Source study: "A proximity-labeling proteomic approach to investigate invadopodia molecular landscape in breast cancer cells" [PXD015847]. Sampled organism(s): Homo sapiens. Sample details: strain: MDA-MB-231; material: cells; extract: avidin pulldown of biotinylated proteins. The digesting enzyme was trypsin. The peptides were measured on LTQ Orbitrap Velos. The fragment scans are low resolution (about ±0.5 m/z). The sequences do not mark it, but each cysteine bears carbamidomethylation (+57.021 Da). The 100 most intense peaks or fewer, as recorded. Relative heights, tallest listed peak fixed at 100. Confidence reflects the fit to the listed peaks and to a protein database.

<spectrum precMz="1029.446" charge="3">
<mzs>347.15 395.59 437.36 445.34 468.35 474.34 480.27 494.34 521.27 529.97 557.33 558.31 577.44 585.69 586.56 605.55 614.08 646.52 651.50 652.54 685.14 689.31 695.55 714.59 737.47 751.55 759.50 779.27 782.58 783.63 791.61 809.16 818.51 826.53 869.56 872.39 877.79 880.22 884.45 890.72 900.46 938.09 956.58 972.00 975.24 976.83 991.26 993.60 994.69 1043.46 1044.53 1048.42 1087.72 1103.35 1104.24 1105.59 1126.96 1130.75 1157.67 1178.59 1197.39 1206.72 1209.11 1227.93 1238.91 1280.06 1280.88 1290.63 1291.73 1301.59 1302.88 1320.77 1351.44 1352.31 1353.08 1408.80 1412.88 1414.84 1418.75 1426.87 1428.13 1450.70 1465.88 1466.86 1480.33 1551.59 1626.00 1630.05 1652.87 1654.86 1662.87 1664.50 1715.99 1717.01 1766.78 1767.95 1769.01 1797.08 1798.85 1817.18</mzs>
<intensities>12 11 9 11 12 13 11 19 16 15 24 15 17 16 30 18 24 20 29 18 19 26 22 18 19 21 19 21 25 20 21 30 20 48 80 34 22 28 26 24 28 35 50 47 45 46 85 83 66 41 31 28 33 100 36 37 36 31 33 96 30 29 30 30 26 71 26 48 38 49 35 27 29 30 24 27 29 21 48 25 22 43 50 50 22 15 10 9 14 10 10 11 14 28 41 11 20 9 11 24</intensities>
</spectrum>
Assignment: NHSSASFSSSITIN(deam)TTCCSSSSSSSSSLSK (0.80); or NHSSASFSSSITINTTCCSSSSSSSSSLSK picked at isotope +1 (0.10)
Deamidation and a 13C precursor both add about 1 Da.
Taxon: Homo sapiens
What each peak is for the first candidate:
- y23^2, 1178.59
- y9, 869.56
- y10, 956.58
- y13, 1290.63
- y14, 1450.70
- y11, 1043.46
- y13 iso1, 1291.73
- b11, 1105.59
- y12, 1130.75
- y11 iso1, 1044.53
- b12, 1206.72
- y17^2, 884.45
- y8, 782.58
- y7, 695.55
- b15-H2O^2, 759.50
- y5, 521.27
- y15, 1551.59
- y16, 1652.87
- b5-NH3, 480.27